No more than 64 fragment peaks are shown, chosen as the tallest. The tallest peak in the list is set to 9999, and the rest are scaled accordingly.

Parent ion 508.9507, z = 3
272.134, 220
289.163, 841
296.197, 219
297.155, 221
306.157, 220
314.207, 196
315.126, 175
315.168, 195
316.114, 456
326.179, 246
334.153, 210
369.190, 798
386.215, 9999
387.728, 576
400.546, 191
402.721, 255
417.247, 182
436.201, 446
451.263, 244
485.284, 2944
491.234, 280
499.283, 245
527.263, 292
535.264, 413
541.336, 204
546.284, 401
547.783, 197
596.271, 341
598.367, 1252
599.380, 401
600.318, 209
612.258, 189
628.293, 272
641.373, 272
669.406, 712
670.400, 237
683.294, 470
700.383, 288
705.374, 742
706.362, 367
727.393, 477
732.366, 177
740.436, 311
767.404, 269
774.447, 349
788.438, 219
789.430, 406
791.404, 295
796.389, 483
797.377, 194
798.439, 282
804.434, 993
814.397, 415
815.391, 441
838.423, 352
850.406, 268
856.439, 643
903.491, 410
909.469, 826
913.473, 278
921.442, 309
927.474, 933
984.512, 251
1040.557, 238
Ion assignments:
mz,ion
289.163,y3
386.215,y4
485.284,y5
598.367,y6
669.406,y7
798.439,y8
913.473,y9
984.512,y10
314.207,b3
541.336,b5
727.393,b7
856.439,b8
927.474,b9
1040.557,b10
272.134,y3-NH3
369.190,y4-NH3
547.783,y11-H2O 2+
296.197,b3-H2O
838.423,b8-H2O
909.469,b9-H2O
297.155,internal SVQ-H2O
315.168,internal SVQ
316.114,internal ADE
Best candidate: ILSVQADEAIVPGGR
Match confidence: 0.99
Modifications: none | Elemental formula: C66H113N19O22 | Matched intensity: 62% | Cleavages seen: 9 of 14 | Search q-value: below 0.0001 | Protein: ATP synthase epsilon chain (atpC, Q1CX38) | Protein positions: 15-29 | Protein's organism: Myxococcus xanthus | Precursor neutral mass: 1523.830 Da | Order not fixed by the main ion series: I1-S3, V4-Q5, G13-R15

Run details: The origin of the sample is Myxococcus xanthus DK 1622. The sample: strain: DK1622 background; material: cells. Proteolytic enzyme: trypsin. Mass spectrometer: Orbitrap Exploris 480. Fragmentation method: HCD.